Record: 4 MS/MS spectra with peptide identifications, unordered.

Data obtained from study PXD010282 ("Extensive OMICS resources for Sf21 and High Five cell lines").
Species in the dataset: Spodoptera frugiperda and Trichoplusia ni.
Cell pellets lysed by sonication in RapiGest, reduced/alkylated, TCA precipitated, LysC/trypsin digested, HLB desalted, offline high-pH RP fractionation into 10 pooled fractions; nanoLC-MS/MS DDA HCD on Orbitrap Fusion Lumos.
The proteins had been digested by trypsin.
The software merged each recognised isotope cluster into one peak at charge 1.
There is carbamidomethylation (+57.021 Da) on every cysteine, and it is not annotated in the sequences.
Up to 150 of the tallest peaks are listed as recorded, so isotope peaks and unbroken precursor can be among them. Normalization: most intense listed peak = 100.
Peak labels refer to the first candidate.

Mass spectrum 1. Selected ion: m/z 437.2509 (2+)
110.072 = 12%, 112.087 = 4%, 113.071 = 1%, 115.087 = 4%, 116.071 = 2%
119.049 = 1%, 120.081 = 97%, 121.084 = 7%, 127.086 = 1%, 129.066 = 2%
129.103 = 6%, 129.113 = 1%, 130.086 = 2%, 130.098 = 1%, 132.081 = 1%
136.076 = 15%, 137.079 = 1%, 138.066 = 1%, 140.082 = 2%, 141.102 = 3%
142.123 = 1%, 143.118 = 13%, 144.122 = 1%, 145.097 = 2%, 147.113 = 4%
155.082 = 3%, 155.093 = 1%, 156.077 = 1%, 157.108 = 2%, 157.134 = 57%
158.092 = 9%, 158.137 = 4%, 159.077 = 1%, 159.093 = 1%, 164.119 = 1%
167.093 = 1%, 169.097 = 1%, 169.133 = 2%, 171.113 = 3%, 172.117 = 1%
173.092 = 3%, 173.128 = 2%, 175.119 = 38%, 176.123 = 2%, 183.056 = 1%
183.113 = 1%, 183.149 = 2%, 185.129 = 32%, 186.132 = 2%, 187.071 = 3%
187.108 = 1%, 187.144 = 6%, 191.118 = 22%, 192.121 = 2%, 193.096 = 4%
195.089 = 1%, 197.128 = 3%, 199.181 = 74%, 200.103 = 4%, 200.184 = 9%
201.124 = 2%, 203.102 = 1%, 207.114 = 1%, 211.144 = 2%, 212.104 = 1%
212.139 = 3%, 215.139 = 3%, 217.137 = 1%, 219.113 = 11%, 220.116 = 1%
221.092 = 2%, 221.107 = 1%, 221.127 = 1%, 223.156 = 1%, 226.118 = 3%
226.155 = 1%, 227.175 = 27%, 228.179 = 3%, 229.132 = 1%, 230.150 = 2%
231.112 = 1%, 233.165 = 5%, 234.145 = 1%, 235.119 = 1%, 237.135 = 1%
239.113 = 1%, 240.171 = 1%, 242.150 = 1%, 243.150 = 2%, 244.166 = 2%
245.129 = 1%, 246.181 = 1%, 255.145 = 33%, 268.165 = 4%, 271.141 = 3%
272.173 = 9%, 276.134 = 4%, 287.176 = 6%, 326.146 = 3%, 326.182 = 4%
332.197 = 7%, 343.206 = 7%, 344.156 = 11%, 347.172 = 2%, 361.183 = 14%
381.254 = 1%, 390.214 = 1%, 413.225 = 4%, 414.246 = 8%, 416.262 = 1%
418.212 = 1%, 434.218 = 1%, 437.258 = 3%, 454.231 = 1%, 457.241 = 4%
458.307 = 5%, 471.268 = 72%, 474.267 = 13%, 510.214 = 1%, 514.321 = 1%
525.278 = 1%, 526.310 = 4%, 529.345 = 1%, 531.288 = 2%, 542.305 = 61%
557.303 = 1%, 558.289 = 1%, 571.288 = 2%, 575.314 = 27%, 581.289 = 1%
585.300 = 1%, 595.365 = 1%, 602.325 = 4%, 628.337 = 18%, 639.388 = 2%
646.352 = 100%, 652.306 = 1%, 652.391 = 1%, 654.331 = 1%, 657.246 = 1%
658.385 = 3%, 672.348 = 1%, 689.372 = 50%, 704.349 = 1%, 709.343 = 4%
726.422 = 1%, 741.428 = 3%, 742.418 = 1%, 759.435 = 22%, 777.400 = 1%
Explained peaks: 175.12 y1 +R; 272.17 y2 +P; 343.21 y3 +A; 414.25 y4 +A; 471.27 y5 +G; 542.31 y6 +A; 689.37 y7 +F; 185.13 b2 +AL; 332.20 b3 +F; 531.29 b6 +AGA; 602.33 b7 +A; 157.11 y1-18; 158.09 y1-17; 255.15 y2-17; 326.18 y3-17; 525.28 y6-17; 672.35 y7-17; 157.13 a2; 129.07 internal AG; 141.10 internal AP-28; 169.10 internal AP; 191.12 internal FA-28; 200.10 internal AGA; 219.11 internal FA; 271.14 internal AGAA; 276.13 internal FAG; 347.17 internal FAGA; 112.09 Imm-R-17; 120.08 Imm-F; 129.11 Imm-R; 121.08 Imm-F M+1; 158.14 a2 M+1; 176.12 y1 M+1; 186.13 b2 M+1; 192.12 internal FA-28 M+1; 220.12 internal FA M+1
Possible identities: {"ALFAGAAPR": "near certain, 99%"}

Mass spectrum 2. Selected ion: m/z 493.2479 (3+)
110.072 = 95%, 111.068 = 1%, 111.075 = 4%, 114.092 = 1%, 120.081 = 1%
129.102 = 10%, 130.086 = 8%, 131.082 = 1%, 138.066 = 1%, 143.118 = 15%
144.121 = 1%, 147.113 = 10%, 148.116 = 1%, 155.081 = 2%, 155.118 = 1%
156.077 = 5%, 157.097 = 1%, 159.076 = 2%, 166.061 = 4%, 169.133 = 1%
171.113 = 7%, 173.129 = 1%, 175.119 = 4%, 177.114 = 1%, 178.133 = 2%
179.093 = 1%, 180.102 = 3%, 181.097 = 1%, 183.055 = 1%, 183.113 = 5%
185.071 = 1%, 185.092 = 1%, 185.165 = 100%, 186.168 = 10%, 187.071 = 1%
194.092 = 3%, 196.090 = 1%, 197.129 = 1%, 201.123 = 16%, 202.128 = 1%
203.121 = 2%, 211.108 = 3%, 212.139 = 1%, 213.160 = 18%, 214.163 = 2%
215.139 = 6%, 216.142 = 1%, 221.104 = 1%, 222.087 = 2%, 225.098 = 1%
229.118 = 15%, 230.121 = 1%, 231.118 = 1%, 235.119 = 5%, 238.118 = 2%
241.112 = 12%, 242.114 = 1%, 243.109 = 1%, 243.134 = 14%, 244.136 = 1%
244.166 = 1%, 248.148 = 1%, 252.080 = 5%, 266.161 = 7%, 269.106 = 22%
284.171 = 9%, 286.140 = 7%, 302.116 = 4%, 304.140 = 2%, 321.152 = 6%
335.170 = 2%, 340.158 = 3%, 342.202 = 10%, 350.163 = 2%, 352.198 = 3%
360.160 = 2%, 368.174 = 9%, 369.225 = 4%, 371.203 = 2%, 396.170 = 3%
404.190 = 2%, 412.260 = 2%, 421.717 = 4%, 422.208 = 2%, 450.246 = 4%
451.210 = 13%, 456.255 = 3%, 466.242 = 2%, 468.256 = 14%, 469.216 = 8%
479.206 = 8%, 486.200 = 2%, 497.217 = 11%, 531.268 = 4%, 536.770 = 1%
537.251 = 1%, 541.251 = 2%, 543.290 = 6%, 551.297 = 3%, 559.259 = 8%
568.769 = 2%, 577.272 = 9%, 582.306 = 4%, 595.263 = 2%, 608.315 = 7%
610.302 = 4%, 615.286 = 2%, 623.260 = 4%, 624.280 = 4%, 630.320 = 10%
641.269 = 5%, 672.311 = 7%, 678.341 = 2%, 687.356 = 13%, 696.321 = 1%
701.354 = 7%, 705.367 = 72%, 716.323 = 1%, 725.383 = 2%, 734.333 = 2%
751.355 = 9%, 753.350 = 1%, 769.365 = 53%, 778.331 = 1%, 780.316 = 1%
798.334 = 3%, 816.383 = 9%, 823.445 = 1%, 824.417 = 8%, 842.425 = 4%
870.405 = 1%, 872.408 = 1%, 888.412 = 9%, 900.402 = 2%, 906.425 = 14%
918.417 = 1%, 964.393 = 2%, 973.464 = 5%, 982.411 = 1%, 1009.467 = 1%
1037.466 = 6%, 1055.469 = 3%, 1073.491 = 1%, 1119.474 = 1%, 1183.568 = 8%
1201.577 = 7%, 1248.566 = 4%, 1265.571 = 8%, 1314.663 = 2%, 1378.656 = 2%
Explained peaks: 147.11 y1 +K; 284.17 y2 +H; 371.20 y3 +S; 468.26 y4 +P; 615.29 y5 +M(ox); 672.31 y6 +G; 769.37 y7 +P; 906.43 y8 +H; 1037.47 y9 +M; 568.77 y10^2 +V; 1265.57 y11 +E; 1378.66 y12 +I; 213.16 b2 +VI; 342.20 b3 +E; 129.10 y1-18; 130.09 y1-17; 266.16 y2-18; 450.25 y4-18; 551.30 y5-64; 608.32 y6-64; 705.37 y7-64; 751.36 y7-18; 842.43 y8-64; 888.41 y8-18; 973.46 y9-64; 536.77 y10-64^2; 1201.58 y11-64; 624.28 y11-18^2; 1314.66 y12-64; 185.17 a2; 155.08 internal PG; 157.10 internal PS-28; 185.09 internal PS; 201.12 internal EV-28; 203.12 internal VM-28; 211.11 internal EV-18; 215.14 internal IE-28; 225.10 internal SH; 229.12 internal EV; 231.12 internal VM; 235.12 internal HP; 241.11 internal MH-28; 243.13 internal IE; 269.11 internal MH; 302.12 internal PGM(ox); 360.16 internal EVM; 368.17 internal VMH; 486.20 internal PGM(ox)PS; 497.22 internal EVMH; 623.26 internal PGM(ox)PSH; 110.07 Imm-H; 111.08 Imm-H M+1; 148.12 y1 M+1; 186.17 a2 M+1; 202.13 internal EV-28 M+1; 214.16 b2 M+1; 216.14 internal IE-28 M+1; 230.12 internal EV M+1; 242.11 internal MH-28 M+1; 244.14 internal IE M+1
Possible identities: {"VIEVMHPGM(ox)PSHK": "near certain, 99%"}

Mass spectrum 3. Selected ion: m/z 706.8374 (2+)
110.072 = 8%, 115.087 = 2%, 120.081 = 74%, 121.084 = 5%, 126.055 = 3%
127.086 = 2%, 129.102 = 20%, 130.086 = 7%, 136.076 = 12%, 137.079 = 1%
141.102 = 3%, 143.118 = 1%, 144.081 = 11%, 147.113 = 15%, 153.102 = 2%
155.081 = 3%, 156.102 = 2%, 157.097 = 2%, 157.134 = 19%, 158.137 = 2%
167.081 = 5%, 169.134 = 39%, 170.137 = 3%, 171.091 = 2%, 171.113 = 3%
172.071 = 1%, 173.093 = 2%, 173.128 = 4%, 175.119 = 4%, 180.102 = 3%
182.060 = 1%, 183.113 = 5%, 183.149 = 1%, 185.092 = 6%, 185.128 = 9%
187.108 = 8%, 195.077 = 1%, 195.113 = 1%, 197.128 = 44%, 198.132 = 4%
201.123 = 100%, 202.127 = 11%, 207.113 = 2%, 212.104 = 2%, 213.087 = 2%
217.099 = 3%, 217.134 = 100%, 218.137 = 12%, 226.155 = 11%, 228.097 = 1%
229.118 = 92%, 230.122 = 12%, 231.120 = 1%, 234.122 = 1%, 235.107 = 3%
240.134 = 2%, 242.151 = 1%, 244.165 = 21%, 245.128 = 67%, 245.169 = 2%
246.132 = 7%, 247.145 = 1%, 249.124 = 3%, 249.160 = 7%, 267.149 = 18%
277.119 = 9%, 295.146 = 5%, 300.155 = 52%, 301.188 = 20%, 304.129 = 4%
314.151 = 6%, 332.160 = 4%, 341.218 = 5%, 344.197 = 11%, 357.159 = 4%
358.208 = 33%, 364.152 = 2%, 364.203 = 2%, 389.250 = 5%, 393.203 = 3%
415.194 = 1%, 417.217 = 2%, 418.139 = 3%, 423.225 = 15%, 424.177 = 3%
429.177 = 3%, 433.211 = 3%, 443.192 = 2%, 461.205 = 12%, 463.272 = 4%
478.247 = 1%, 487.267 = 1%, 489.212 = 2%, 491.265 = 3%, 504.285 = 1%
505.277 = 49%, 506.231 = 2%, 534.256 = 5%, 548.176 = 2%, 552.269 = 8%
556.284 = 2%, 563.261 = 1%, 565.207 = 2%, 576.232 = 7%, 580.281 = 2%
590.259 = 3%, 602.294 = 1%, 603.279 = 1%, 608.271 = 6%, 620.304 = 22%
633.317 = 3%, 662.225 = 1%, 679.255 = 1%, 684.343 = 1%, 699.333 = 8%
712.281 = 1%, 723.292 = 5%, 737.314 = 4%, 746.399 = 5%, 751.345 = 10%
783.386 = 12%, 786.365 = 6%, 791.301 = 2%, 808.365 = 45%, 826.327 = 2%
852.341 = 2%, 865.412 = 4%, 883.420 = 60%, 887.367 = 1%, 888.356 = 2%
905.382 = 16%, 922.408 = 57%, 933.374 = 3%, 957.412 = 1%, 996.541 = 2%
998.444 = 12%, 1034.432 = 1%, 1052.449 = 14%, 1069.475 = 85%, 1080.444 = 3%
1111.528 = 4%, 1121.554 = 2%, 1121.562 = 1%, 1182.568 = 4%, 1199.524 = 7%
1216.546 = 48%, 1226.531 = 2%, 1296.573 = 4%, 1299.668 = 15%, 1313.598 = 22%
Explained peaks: 147.11 y1 +K; 244.17 y2 +P; 301.19 y3 +G; 358.21 y4 +G; 505.28 y5 +F; 620.30 y6 +D; 751.35 y7 +M; 808.37 y8 +G; 922.41 y9 +N; 1069.48 y10 +F; 1216.55 y11 +F; 1313.60 y12 +P; 197.13 b2 +VP; 344.20 b3 +F; 491.27 b4 +F; 129.10 y1-18; 130.09 y1-17; 226.16 y2-18; 602.29 y6-18; 603.28 y6-17; 905.38 y9-17; 1052.45 y10-17; 1199.52 y11-17; 1296.57 y12-17; 169.13 a2; 463.27 a4; 127.09 internal GP-28; 155.08 internal GP; 172.07 internal NG; 212.10 internal GGP; 217.13 internal PF-28; 245.13 internal PF; 267.15 internal FF-28; 295.15 internal FF; 418.14 internal NGMD; 563.26 internal PFFNG; 120.08 Imm-F; 121.08 Imm-F M+1; 170.14 a2 M+1; 198.13 b2 M+1; 218.14 internal PF-28 M+1; 245.17 y2 M+1; 246.13 internal PF M+1
Possible identities: {"VPFFNGMDFGGPK": "near certain, 99%"}

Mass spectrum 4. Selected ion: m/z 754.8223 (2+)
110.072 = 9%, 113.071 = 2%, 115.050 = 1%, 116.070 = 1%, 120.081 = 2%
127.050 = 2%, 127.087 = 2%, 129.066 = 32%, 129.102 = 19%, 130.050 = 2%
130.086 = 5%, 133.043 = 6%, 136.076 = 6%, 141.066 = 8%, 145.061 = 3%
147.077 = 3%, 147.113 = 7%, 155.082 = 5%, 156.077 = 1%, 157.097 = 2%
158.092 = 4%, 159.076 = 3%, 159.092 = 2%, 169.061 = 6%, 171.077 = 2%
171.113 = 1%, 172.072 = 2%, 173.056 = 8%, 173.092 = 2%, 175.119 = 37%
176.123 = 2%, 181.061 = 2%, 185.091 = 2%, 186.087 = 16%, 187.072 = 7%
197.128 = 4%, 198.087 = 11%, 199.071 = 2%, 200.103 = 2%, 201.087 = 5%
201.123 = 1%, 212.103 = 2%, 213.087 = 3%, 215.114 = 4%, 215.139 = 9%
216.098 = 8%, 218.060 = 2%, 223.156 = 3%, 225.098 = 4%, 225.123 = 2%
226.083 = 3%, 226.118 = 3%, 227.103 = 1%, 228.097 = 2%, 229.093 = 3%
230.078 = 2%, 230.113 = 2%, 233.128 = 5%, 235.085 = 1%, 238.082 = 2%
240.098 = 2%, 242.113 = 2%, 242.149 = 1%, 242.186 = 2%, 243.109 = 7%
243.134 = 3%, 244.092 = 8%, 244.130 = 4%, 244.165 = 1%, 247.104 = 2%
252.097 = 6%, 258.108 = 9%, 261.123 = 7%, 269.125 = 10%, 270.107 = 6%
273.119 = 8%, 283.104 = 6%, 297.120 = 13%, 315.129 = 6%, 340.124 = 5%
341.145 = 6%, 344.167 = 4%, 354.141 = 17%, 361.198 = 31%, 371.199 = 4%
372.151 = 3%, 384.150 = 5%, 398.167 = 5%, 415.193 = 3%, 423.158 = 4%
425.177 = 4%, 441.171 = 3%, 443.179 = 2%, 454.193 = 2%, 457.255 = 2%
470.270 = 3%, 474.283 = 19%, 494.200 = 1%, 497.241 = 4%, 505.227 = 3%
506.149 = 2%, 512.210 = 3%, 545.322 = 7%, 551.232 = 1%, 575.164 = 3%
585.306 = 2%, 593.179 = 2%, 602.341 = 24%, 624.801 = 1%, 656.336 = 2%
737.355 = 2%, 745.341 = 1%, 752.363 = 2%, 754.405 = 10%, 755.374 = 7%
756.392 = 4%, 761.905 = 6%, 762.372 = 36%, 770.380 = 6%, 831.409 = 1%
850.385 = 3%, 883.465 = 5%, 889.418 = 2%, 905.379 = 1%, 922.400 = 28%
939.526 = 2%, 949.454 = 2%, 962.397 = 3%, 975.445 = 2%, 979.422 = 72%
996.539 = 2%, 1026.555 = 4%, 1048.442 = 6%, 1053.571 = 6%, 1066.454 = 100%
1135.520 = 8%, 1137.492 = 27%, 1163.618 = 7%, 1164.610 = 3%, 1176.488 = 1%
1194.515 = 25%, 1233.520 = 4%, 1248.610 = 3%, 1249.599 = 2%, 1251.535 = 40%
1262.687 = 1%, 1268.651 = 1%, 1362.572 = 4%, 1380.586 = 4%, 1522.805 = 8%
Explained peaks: 175.12 y1 +R; 361.20 y2 +W; 474.28 y3 +L; 545.32 y4 +A; 602.34 y5 +G; 762.37 y6 +C; 922.40 y7 +C; 979.42 y8 +G; 1066.45 y9 +S; 1137.49 y10 +A; 1194.52 y11 +G; 1251.54 y12 +G; 1380.59 y13 +E; 129.07 b2 +GA; 258.11 b3 +E; 315.13 b4 +G; 372.15 b5 +G; 158.09 y1-17; 457.26 y3-17; 745.34 y6-17; 905.38 y7-17; 962.40 y8-17; 1048.44 y9-18; 1233.52 y12-18; 1362.57 y13-18; 240.10 b3-18; 297.12 b4-18; 354.14 b5-18; 425.18 b6-18; 512.21 b7-18; 230.11 a3; 115.05 internal GG; 127.05 internal SG-18; 141.07 internal AS-18; 145.06 internal SG; 159.08 internal AS; 169.06 internal EG-18; 173.09 internal AE-28; 186.09 internal GGA; 187.07 internal EG; 198.09 internal GAS-18; 201.09 internal AE; 216.10 internal GAS; 218.06 internal GC; 226.08 internal EGG-18; 242.15 internal GAL; 244.09 internal EGG; 273.12 internal GGAS; 133.04 Imm-C(cam); 159.09 Imm-W; 176.12 y1 M+1
Possible identities: {"GAEGGASGCCGALWR": "near certain, 99%"}